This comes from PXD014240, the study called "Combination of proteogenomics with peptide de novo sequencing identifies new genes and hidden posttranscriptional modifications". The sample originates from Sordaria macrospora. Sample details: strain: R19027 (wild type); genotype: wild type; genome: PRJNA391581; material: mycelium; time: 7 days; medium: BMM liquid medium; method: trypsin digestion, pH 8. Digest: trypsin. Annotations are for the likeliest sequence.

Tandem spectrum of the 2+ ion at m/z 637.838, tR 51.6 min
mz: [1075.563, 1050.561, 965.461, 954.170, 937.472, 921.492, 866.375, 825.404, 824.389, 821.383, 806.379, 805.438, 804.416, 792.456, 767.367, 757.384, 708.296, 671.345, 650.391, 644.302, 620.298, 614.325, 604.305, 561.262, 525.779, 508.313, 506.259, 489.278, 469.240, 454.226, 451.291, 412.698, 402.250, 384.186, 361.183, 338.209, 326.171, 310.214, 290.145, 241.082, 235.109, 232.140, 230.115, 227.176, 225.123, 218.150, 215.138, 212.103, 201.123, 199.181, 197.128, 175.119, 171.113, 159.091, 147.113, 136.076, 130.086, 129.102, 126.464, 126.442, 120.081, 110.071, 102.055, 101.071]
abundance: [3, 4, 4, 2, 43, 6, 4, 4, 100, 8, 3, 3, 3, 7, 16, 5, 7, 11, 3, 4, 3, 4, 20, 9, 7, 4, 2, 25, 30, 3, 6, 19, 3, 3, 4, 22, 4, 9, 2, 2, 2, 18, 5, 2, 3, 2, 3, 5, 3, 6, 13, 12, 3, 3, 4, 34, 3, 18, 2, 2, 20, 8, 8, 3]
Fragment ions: Imm-Q = 101.071; Imm-E = 102.055; Imm-Y = 136.076; int. LG = 171.113; y1 = 175.119; a2 = 197.128; int. II-CO = 199.181; b2 = 225.123; int. II = 227.176; y2 = 232.140; a3 = 310.214; b3 = 338.209; y3 = 361.183; y6(2+) = 384.186; y7(2+) = 412.698; b4 = 451.291; y8(2+) = 469.240; y4 = 489.278; b5 = 508.313; y9(2+) = 525.779; y5 = 604.305; y6 = 767.367; y7-H2O = 806.379; y7 = 824.389; y8 = 937.472; y9 = 1050.561
Peptide call: (-17.03)-QIILGYDKEGR (confidence 0.99)
Chemical formula: C57H91N15O18 | Calculated monoisotopic mass: 1273.6667 Da | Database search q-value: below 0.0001 | From protein: CRAL-TRIO domain-containing protein (SMACR_03125, A0A8S8ZZQ3) | Measured neutral mass: 1273.661 Da